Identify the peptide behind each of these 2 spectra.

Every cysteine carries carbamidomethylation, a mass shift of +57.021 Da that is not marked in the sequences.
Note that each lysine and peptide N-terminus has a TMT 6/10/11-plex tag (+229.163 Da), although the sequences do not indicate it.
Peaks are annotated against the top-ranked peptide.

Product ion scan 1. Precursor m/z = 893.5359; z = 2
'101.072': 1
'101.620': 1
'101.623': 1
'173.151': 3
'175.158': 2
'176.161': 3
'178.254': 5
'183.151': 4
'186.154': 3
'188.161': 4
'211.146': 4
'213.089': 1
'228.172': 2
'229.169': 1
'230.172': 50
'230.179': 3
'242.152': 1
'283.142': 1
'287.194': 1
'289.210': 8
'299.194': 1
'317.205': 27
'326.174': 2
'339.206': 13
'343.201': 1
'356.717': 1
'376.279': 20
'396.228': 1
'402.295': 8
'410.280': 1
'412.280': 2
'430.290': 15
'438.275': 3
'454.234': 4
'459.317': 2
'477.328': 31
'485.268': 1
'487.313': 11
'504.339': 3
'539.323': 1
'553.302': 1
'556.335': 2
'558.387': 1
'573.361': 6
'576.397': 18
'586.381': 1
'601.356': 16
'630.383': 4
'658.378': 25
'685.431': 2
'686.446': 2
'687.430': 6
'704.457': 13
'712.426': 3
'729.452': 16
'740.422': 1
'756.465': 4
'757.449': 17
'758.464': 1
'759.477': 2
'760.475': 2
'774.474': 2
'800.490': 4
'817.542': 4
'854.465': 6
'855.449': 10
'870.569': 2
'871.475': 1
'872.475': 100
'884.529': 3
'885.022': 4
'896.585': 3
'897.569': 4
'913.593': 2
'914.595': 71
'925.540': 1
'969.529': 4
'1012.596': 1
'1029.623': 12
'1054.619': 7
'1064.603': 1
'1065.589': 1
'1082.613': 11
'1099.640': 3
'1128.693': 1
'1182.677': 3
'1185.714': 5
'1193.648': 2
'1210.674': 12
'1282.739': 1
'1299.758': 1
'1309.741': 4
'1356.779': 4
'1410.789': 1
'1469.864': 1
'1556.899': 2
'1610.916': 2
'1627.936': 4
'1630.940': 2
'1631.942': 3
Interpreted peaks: Q immonium (101.072) | int. PL-CO (183.151) | int. PL (211.146) | int. DP (213.089) | tag ion (230.172) | int. LQ (242.152) | a1 (289.210) | b1 (317.205) | int. DPL (326.174) | int. PLQ (339.206) | y1 (376.279) | a2 (402.295) | b2-H2O (412.280) | b2 (430.290) | int. PLQV (438.275) | int. DPLQ (454.234) | a3 (459.317) | y2 (477.328) | b3 (487.313) | int. PLQVT (539.323) | y8-NH3 2+ (556.335) | y3-H2O (558.387) | a4 (573.361) | y3 (576.397) | b4 (601.356) | a5 (630.383) | b5 (658.378) | y4-H2O (686.446) | y4-NH3 (687.430) | y4 (704.457) | a6 (729.452) | b6-NH3 (740.422) | b6 (757.449) | y5 (817.542) | b7-H2O (854.465) | b7-NH3 (855.449) | b7 (872.475) | parent-H2O 2+ (884.529) | parent-NH3 2+ (885.022) | y6-H2O (896.585) | y6-NH3 (897.569) | y6 (914.595) | b8 (969.529) | y7-NH3 (1012.596) | y7 (1029.623) | a9 (1054.619) | b9-H2O (1064.603) | b9-NH3 (1065.589) | b9 (1082.613) | y8 (1128.693) | a10 (1182.677) | y9 (1185.714) | b10-NH3 (1193.648) | b10 (1210.674) | y10-NH3 (1282.739) | y10 (1299.758) | b11 (1309.741) | y11 (1356.779) | b12 (1410.789) | y12 (1469.864)
Putative IDs:
1. SLGNGVDPLQVTK: near certain
Modified residues: only the fixed ones
Formula: C73[13C]8H138N18[15N]2O24
Protein: Isoleucine--tRNA ligase (ileS, B8FT35)
Organism: Desulfitobacterium hafniense

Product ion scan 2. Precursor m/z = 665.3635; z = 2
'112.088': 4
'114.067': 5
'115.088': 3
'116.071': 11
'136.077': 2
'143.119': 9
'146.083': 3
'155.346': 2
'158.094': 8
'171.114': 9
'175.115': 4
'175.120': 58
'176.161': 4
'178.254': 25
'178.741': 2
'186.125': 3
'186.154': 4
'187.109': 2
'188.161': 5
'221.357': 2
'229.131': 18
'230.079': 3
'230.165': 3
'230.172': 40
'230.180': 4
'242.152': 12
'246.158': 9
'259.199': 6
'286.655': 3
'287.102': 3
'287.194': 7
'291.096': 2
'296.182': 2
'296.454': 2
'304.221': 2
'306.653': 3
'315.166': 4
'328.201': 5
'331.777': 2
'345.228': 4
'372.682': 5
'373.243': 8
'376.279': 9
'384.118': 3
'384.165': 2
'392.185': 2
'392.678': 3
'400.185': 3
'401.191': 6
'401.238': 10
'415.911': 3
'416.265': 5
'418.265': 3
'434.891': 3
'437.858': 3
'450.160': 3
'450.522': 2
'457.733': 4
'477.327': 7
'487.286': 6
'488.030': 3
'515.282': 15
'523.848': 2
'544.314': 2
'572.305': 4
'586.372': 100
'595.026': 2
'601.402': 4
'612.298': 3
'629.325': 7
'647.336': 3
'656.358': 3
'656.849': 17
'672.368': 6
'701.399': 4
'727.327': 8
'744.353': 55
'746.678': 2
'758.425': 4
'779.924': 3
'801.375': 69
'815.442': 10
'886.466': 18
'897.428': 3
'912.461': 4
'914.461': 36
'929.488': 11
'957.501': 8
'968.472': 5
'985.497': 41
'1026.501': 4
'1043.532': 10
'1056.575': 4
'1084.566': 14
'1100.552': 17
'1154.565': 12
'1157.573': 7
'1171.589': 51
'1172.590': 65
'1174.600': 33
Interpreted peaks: R-NH3 immonium (112.088) | int. GL-CO (143.119) | y1-NH3 (158.094) | int. GL (171.114) | y1 (175.120) | y2-NH3 (229.131) | int. GGD (230.079) | tag ion (230.172) | int. GLA (242.152) | y2 (246.158) | a1 (259.199) | int. GGDG (287.102) | b1 (287.194) | y3-NH3 (328.201) | y3 (345.228) | a2 (373.243) | b2 (401.238) | y4 (416.265) | a3 (487.286) | b3 (515.282) | b4 (572.305) | y6 (586.372) | b5-NH3 (612.298) | b5 (629.325) | parent-H2O 2+ (656.358) | parent-NH3 2+ (656.849) | y7 (701.399) | b6-NH3 (727.327) | b6 (744.353) | y8 (758.425) | b7 (801.375) | y9 (815.442) | a8 (886.466) | b8-NH3 (897.428) | y10-NH3 (912.461) | b8 (914.461) | y10 (929.488) | a9 (957.501) | b9-NH3 (968.472) | b9 (985.497) | y11-NH3 (1026.501) | y11 (1043.532) | a10 (1056.575) | b10 (1084.566)
Putative IDs:
1. GNNGGDGLAVAR: near certain
Modified residues: only the fixed ones
Formula: C51[13C]4H93N18[15N]O19
Protein: Bifunctional NAD(P)H-hydrate repair enzyme (nnrD, B8G279)
Organism: Desulfitobacterium hafniense

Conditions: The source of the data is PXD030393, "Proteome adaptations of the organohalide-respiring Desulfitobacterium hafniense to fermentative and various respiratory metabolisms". Origin (species): Desulfitobacterium hafniense DCB-2. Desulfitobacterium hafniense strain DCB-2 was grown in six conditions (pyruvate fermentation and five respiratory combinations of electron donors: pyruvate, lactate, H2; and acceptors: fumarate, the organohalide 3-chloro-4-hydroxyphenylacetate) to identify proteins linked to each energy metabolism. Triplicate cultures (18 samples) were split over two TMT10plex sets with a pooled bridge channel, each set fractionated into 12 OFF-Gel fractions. Experimental condition: strain: DCB-2; material: cells; extract: OFF-Gel peptide fraction; fraction: 06. Proteins were proteolysed with trypsin. Tandem mass spectra were obtained on Orbitrap Fusion Lumos by means of HCD fragmentation.